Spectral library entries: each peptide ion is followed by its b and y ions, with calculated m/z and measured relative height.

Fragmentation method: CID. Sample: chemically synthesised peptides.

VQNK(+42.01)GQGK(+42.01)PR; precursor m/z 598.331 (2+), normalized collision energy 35
175.12 <3> y1
228.13 <20> b2
272.17 <100> y2
285.16 <9> b5 2+
342.18 <8> b3
342.69 <1> y6 2+
427.75 <2> y7 2+
442.28 <19> y3
484.77 <58> y8 2+
499.30 <54> y4
512.28 <35> b4
548.80 <21> y9 2+
569.30 <8> b5
627.36 <14> y5
684.38 <73> y6
697.36 <20> b6
754.38 <9> b7
854.48 <21> y7
924.49 <73> b8
968.53 <90> y8
1021.54 <2> b9

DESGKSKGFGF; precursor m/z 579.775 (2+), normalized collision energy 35
223.11 <5> y2
245.08 <12> b2
332.11 <3> b3
366.68 <1> b7 2+
370.18 <1> y3
385.71 <2> y7 2+
389.13 <1> b4
414.22 <4> y8 2+
427.20 <2> y4
457.74 <100> y9 2+
468.72 <2> b9 2+
497.24 <3> b10 2+
517.23 <2> b5
522.26 <46> y10 2+
555.29 <6> y5
604.26 <2> b6
642.32 <32> y6
732.35 <8> b7
770.42 <7> y7
789.37 <3> b8
827.44 <19> y8
914.47 <22> y9
936.44 <7> b9
993.46 <2> b10

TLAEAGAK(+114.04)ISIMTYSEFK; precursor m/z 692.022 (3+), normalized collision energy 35
215.14 <10> b2
286.18 <5> b3
294.18 <6> y2
337.16 <2> y5 2+
387.69 <2> y6 2+
415.22 <9> b4
423.22 <5> y3
453.21 <7> y7 2+
485.27 <6> b9 2+
486.26 <11> b5
509.75 <2> y8 2+
510.26 <15> y4
528.79 <7> b10 2+
543.28 <7> b6
553.27 <5> y9 2+
585.33 <25> b11 2+
609.81 <8> y10 2+
614.31 <15> b7
650.85 <15> b12 2+
673.32 <56> y5
701.37 <4> b13 2+
730.88 <7> y11 2+
766.39 <10> y12 2+
774.37 <39> y6
782.91 <5> b14 2+
794.91 <46> y13 2+
826.42 <4> b15 2+
830.42 <18> y14 2+
856.45 <10> b8
890.94 <5> b16 2+
894.95 <30> y15 2+
905.41 <86> y7
930.46 <100> y16 2+
964.48 <3> b17 2+
969.54 <9> b9
987.01 <6> y17 2+
1018.49 <9> y8
1056.57 <6> b10
1105.52 <11> y9
1169.65 <5> b11
1218.61 <3> y10

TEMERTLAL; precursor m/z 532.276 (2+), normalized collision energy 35
203.14 <43> y2
231.10 <35> b2
287.19 <1> y5 2+
316.22 <2> y3
362.14 <5> b3
374.67 <3> b6 2+
417.27 <27> y4
431.21 <16> b7 2+
466.73 <100> b8 2+
481.75 <3> y8 2+
491.18 <6> b4
573.37 <10> y5
647.28 <12> b5
702.41 <23> y6
748.33 <9> b6
833.45 <92> y7
861.41 <84> b7
932.45 <39> b8

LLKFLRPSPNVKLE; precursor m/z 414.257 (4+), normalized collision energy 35
148.06 <3> y1
227.18 <4> b2
244.66 <4> y4 2+
261.14 <15> y2
301.68 <3> y5 2+
308.22 <1> b5 2+
319.21 <7> b8 3+
350.21 <6> y6 2+
351.56 <3> b9 3+
355.27 <1> b3
384.90 <2> y10 3+
386.27 <9> b6 2+
389.24 <100> y3
393.72 <3> y7 2+
422.60 <5> b11 3+
433.92 <2> y11 3+
434.79 <1> b7 2+
442.25 <2> y8 2+
465.29 <5> b12 3+
476.62 <4> y12 3+
478.31 <72> b8 2+
488.31 <45> y4
502.99 <15> b13 3+
514.31 <8> y13 3+
520.30 <1> y9 2+
526.83 <16> b9 2+
576.84 <1> y10 2+
583.86 <51> b10 2+
602.35 <6> y5
633.39 <5> b11 2+
697.44 <2> b12 2+

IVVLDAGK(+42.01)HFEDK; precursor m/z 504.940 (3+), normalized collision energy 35
213.16 <11> b2
262.14 <1> y2
312.23 <2> b3
425.31 <1> b4
451.72 <1> y7 2+
487.24 <9> y8 2+
488.28 <1> b9 2+
540.34 <3> b5
544.75 <4> y9 2+
601.30 <15> y10 2+
626.34 <1> b11 2+
650.83 <100> y11 2+
700.36 <9> y12 2+

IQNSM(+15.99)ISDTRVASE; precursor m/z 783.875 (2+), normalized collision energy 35
235.09 <5> y2
242.15 <11> b2
306.13 <5> y3
356.19 <6> b3
405.20 <8> y4
443.22 <6> b4
561.30 <25> y5
562.77 <2> y10 2+
581.78 <12> b10 2+
590.26 <19> b5
606.28 <1> y11 2+
631.31 <37> b11 2+
662.35 <56> y6
663.30 <31> y12 2+
666.83 <100> b12 2+
703.34 <28> b6
710.35 <55> b13 2+
727.33 <17> y13 2+
777.37 <10> y7
790.38 <2> b7
864.41 <81> y8
905.40 <29> b8
977.49 <38> y9
1006.45 <8> b9
1124.53 <10> y10
1162.55 <27> b10
1211.56 <17> y11
1261.62 <27> b11
1325.60 <54> y12
1332.66 <15> b12

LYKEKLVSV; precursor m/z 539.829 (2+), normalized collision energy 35
205.12 <39> y2
277.15 <21> b2
304.19 <4> y3
388.24 <2> b6 2+
401.76 <88> y7 2+
405.25 <6> b3
417.27 <4> y4
437.77 <25> b7 2+
481.29 <39> b8 2+
483.29 <54> y8 2+
534.29 <9> b4
545.37 <11> y5
662.39 <10> b5
674.41 <55> y6
775.47 <14> b6
802.50 <100> y7
874.54 <71> b7
961.57 <5> b8
965.57 <8> y8